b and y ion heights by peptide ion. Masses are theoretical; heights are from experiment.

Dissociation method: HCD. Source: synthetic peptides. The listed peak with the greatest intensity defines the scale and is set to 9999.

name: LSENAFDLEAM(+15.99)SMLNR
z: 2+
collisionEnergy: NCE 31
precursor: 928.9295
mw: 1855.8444
ions:
  175.119: 6821  # y1
  201.123: 6567  # b2
  289.162: 4741  # y2
  330.166: 1654  # b3
  402.246: 3423  # y3
  444.209: 3122  # b4
  484.220: 634  # y8(2+)
  515.246: 7099  # b5
  533.286: 2168  # y4
  540.762: 241  # y9(2+)
  620.318: 7563  # y5
  662.314: 1052  # b6
  707.329: 350  # y12(2+)
  764.350: 115  # y13(2+)
  767.354: 5678  # y6
  777.341: 2568  # b7
  838.391: 8710  # y7
  872.387: 63  # y15(2+)
  890.425: 386  # b8
  967.434: 6620  # y8
  1019.468: 484  # b9
  1080.518: 7006  # y9
  1090.505: 1001  # b10
  1195.545: 9999  # y10
  1342.613: 5888  # y11
  1413.650: 2871  # y12
  1527.693: 1399  # y13
  1656.736: 213  # y14
  1743.768: 74  # y15

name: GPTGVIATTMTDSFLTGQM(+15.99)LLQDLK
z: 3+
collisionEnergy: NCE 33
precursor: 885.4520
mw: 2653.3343
ions:
  147.113: 5419  # y1
  155.081: 1361  # b2
  256.129: 2353  # b3
  260.197: 5288  # y2
  313.151: 1676  # b4
  375.224: 6103  # y3
  412.219: 5278  # b5
  503.282: 6415  # y4
  525.303: 5248  # b6
  531.287: 934  # y9(2+)
  581.810: 736  # y10(2+)
  596.340: 3444  # b7
  616.366: 4851  # y5
  638.352: 1332  # y11(2+)
  697.388: 1540  # b8
  729.451: 3872  # y6
  798.436: 1362  # b9
  876.486: 1970  # y7
  929.476: 1467  # b10
  1004.544: 1659  # y8
  1030.524: 734  # b11
  1061.566: 9003  # y9
  1145.551: 2012  # b12
  1162.614: 9999  # y10
  1232.583: 2707  # b13
  1275.698: 2269  # y11
  1379.651: 1389  # b14
  1624.825: 651  # y14

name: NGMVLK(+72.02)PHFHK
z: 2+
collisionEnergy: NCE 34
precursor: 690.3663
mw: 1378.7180
ions:
  147.113: 2012  # y1
  284.172: 2273  # y2
  431.240: 1597  # y3
  568.299: 1792  # y4
  665.352: 9999  # y5
  865.468: 2519  # y6
  978.552: 4289  # y7
  1077.620: 1363  # y8

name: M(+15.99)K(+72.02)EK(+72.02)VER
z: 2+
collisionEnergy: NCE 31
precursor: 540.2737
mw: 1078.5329
ions:
  175.119: 4665  # y1
  302.177: 220  # y4(2+)
  304.162: 4848  # y2
  339.162: 129  # b4(2+)
  348.159: 2766  # b2
  403.230: 3530  # y3
  453.218: 8  # b6(2+)
  466.756: 1018  # y6(2+)
  477.201: 1578  # b3
  603.346: 6240  # y4
  677.317: 443  # b4
  732.389: 9999  # y5
  776.386: 255  # b5
  905.428: 67  # b6
  932.505: 1892  # y6

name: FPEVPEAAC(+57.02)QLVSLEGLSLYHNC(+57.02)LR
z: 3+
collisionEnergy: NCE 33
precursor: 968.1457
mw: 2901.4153
ions:
  175.119: 1811  # y1
  245.128: 4455  # b2
  288.203: 619  # y2
  350.171: 427  # y5(2+)
  374.171: 9999  # b3
  431.703: 330  # y6(2+)
  448.234: 1267  # y3
  473.239: 3842  # b4
  488.245: 241  # y7(2+)
  531.761: 859  # y8(2+)
  562.277: 2510  # y4
  616.814: 542  # y10(2+)
  681.335: 392  # y11(2+)
  699.335: 4470  # b6
  699.336: 4470  # y5
  737.877: 323  # y12(2+)
  781.393: 683  # y13(2+)
  830.927: 450  # y14(2+)
  841.409: 2107  # b8
  862.399: 4121  # y6
  975.483: 2494  # y7
  1001.440: 502  # b9
  1031.514: 476  # y17(2+)
  1062.515: 5444  # y8
  1067.033: 668  # y18(2+)
  1102.551: 327  # y19(2+)
  1129.498: 2386  # b10
  1167.073: 425  # y20(2+)
  1175.599: 1503  # y9
  1215.599: 4692  # y21(2+)
  1232.620: 6713  # y10
  1242.582: 1286  # b11
  1341.651: 366  # b12
  1361.663: 4697  # y11
  1364.659: 321  # b24(2+)
  1428.683: 344  # b13
  1474.747: 2024  # y12
  1561.779: 6259  # y13
  1660.848: 2038  # y14
  1773.932: 677  # y15

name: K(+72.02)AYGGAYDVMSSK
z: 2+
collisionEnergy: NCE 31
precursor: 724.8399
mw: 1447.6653
ions:
  147.113: 9999  # y1
  272.160: 5751  # b2
  392.187: 502  # b7(2+)
  435.224: 2079  # b3
  452.217: 1980  # y4
  499.235: 436  # b9(2+)
  551.286: 1157  # y5
  608.271: 150  # b11(2+)
  620.304: 1789  # b6
  651.787: 342  # b12(2+)
  783.367: 248  # b7
  829.376: 1649  # y7
  900.413: 886  # y8
  957.435: 1045  # y9
  997.463: 447  # b9
  1014.456: 2683  # y10
  1177.519: 2240  # y11
  1248.557: 1117  # y12
  1302.567: 183  # b12

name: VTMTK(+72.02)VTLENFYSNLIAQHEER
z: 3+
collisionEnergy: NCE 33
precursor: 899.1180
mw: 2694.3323
ions:
  175.119: 8095  # y1
  201.123: 3769  # b2
  304.162: 2614  # y2
  332.164: 702  # b3
  385.183: 725  # y6(2+)
  433.204: 3134  # y3
  433.212: 3134  # b4
  570.263: 4504  # y4
  595.310: 486  # b10(2+)
  633.328: 1975  # b5
  680.336: 449  # y11(2+)
  698.322: 2651  # y5
  732.396: 761  # b6
  769.359: 9999  # y6
  882.443: 7128  # y7
  982.479: 1727  # y16(2+)
  995.527: 2561  # y8
  1032.013: 752  # y17(2+)
  1109.570: 3137  # y9
  1182.595: 804  # y19(2+)
  1196.596: 7343  # b20(2+)
  1196.602: 7343  # y10
  1506.734: 1869  # y12
  1620.776: 1578  # y13
  1749.819: 795  # y14

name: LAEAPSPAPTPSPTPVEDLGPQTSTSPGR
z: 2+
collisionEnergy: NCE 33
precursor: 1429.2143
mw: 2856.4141
ions:
  175.119: 3383  # y1
  185.128: 3515  # b2
  314.171: 4697  # b3
  329.193: 7914  # y3
  385.208: 2900  # b4
  416.225: 2246  # y4
  482.261: 2033  # b5
  604.305: 3315  # y6
  705.353: 2754  # y7
  737.383: 3427  # b8
  913.450: 4482  # y18(2+)
  930.464: 5087  # y9
  961.976: 4655  # y19(2+)
  987.485: 8051  # y10
  1100.569: 5141  # y11
  1119.568: 3086  # b12
  1145.072: 9999  # y23(2+)
  1215.596: 3491  # y12
  1237.114: 4628  # y25(2+)
  1344.639: 2057  # y13
  1540.760: 5219  # y15
  1738.861: 3884  # y17
  1922.945: 4848  # y19

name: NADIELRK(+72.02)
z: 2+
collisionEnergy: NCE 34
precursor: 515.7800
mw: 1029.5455
ions:
  186.087: 105  # b2
  301.114: 2046  # b3
  309.184: 181  # y4(2+)
  365.727: 161  # y5(2+)
  414.198: 200  # b4
  488.319: 3737  # y3
  617.362: 9999  # y4
  730.446: 7631  # y5

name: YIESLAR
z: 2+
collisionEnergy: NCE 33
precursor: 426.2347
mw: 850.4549
ions:
  175.119: 2700  # y1
  246.156: 684  # y2
  277.155: 532  # b2
  359.240: 656  # y3
  406.197: 60  # b3
  446.272: 3266  # y4
  575.315: 9999  # y5
  688.399: 2308  # y6

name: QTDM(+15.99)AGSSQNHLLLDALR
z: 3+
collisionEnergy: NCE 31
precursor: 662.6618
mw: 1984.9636
ions:
  175.119: 7138  # y1
  230.114: 2049  # b2
  288.203: 1798  # y2
  294.179: 723  # y5(2+)
  359.240: 5029  # y3
  407.263: 749  # y7(2+)
  474.267: 3127  # y4
  492.176: 461  # b4
  532.814: 665  # y9(2+)
  563.213: 387  # b5
  587.233: 655  # b11(2+)
  587.351: 3176  # y5
  640.359: 1377  # y11(2+)
  683.875: 1599  # y12(2+)
  700.435: 6367  # y6
  712.386: 9999  # y13(2+)
  747.905: 4160  # y14(2+)
  813.519: 4106  # y7
  814.373: 321  # b15(2+)
  878.936: 2002  # y16(2+)
  906.433: 190  # b17(2+)
  929.460: 316  # y17(2+)
  950.578: 1139  # y8
  1036.400: 92  # b10
  1064.621: 537  # y9
  1192.680: 180  # y10
  1366.744: 48  # y12
  1423.765: 101  # y13

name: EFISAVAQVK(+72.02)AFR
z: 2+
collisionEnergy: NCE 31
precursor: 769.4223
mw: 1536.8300
ions:
  175.119: 4892  # y1
  277.118: 5473  # b2
  322.187: 1909  # y2
  390.202: 1306  # b3
  393.224: 2413  # y3
  477.234: 505  # b4
  548.271: 798  # b5
  593.341: 2485  # y4
  608.832: 373  # b11(2+)
  631.367: 432  # y11(2+)
  647.340: 679  # b6
  692.409: 2690  # y5
  718.377: 354  # b7
  820.468: 2822  # y6
  846.436: 92  # b8
  891.505: 9999  # y7
  990.573: 4677  # y8
  1061.610: 2973  # y9
  1148.642: 4851  # y10
  1216.657: 217  # b11
  1261.726: 1139  # y11